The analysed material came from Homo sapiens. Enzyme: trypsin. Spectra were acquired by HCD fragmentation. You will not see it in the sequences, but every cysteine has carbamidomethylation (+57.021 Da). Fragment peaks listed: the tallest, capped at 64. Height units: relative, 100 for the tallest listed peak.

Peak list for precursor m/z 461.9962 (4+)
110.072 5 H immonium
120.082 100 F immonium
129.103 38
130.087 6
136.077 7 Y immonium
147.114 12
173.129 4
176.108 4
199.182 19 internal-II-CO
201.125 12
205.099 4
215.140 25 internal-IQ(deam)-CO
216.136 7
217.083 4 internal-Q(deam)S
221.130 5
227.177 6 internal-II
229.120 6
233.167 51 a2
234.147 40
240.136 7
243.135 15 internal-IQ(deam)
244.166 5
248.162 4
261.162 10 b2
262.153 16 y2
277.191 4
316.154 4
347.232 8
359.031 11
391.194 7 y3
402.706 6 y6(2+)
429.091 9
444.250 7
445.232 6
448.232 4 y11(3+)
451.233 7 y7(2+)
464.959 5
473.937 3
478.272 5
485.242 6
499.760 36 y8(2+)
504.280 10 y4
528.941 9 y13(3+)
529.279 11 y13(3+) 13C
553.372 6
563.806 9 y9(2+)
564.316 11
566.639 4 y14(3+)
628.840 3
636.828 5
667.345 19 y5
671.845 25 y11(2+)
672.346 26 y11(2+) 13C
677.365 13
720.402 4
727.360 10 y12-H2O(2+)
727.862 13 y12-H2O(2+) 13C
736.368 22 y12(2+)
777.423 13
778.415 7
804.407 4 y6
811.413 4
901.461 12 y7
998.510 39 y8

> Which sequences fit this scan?
FIIQ(deam)SEKPPHYLESR, 0.99

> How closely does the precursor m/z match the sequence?
The expected m/z is 461.9940, making the error +4.8 ppm.